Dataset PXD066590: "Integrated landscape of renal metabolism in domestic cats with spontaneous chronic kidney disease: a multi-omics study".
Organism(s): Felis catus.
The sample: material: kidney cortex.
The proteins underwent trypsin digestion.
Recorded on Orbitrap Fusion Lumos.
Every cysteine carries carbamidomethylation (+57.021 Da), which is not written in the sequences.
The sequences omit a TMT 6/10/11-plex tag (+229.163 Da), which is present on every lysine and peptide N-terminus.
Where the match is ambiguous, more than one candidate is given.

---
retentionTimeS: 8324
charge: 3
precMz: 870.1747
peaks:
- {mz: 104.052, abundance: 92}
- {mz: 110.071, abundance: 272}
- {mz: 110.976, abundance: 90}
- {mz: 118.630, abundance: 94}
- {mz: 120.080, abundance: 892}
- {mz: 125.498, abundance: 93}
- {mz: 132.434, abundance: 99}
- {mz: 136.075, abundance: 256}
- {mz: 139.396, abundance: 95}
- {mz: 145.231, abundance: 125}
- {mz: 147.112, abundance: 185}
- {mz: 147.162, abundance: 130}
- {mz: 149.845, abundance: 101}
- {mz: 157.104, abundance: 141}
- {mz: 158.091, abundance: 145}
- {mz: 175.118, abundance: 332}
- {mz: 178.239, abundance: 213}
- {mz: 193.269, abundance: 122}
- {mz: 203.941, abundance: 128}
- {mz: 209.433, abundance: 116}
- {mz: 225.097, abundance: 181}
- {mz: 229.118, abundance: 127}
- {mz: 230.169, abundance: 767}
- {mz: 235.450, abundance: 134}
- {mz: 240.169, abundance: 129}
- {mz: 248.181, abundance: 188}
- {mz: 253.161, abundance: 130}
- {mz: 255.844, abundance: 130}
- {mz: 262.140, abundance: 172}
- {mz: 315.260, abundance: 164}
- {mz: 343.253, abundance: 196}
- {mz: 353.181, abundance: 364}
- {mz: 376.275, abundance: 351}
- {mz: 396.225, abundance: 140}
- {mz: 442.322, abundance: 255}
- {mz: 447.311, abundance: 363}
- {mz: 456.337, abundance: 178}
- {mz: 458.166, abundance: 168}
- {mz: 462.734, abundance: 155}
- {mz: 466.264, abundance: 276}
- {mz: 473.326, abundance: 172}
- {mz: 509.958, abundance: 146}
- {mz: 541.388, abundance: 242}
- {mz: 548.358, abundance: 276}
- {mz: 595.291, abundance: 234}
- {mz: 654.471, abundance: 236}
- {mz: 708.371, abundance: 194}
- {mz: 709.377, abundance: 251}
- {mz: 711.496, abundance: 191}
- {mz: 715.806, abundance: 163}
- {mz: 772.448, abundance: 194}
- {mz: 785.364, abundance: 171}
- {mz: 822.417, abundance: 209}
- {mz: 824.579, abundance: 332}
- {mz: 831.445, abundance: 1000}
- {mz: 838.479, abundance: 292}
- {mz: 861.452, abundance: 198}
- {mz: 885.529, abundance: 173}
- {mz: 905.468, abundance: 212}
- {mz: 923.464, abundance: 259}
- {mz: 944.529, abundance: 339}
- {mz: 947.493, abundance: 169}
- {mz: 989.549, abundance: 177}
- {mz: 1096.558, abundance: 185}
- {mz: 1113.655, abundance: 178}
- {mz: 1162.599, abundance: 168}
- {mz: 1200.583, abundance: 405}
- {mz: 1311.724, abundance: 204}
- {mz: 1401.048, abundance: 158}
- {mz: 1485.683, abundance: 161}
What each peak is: y1 +K 376.275 | y2 +A 447.311 | y3 +T 548.358 | y5 +SH 772.448 | y6 +I 885.529 | y8 +VE 1113.655 | b2 +VI 442.322 | b3 +V 541.388 | b4 +I 654.471 | b5 +G 711.496 | b6 +I 824.579 | b12 1311.724 | Imm-H 110.071 | cleaved tag 230.169
Top candidate: VIVIGIGNSGGDLAVEISHTAK
Confidence: confident, 98%
Close rivals: nothing close
Mods: only the fixed ones
Share of listed intensity explained: 26%
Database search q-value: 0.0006
Neutral mass: 2607.502 Da